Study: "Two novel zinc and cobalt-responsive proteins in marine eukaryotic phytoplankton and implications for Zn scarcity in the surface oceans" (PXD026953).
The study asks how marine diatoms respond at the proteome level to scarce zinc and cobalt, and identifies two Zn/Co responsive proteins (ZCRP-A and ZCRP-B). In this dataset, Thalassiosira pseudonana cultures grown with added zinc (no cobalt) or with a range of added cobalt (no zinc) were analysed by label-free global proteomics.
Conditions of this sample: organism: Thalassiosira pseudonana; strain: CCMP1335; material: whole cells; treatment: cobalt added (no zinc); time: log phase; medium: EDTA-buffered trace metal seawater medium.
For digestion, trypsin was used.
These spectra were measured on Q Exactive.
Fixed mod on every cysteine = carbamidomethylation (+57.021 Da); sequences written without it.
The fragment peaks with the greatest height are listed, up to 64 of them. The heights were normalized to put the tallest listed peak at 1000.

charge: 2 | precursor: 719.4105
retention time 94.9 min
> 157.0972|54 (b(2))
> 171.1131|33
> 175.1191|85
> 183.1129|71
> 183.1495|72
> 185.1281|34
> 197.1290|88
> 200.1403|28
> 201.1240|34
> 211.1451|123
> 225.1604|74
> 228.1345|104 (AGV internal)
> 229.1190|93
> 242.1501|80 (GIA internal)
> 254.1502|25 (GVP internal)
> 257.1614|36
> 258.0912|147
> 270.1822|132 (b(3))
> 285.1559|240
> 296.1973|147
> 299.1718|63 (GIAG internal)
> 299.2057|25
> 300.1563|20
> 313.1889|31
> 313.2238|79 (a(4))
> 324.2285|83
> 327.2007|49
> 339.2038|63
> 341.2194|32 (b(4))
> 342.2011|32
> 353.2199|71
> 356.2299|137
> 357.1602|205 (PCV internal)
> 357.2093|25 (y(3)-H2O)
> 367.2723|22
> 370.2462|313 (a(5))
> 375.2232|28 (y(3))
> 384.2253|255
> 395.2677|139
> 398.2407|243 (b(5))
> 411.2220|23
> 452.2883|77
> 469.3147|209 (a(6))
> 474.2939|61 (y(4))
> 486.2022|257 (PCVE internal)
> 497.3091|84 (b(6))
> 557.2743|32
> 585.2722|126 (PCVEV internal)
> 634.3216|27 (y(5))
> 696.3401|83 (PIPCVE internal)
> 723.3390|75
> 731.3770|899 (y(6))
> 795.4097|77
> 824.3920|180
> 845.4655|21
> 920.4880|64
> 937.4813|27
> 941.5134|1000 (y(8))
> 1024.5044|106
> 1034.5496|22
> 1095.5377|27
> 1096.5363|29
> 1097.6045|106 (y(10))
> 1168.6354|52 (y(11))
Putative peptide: VGIAGVPIPCVEVK [0.99]
Formula: C65H112N16O18S; Calculated mass: 1436.8061 Da; Error: +0.2 ppm; Intensity explained: 59%; From protein: Long-chain-fatty-acid--CoA ligase (ACS1, B8BRF3); Measured neutral mass: 1436.806 Da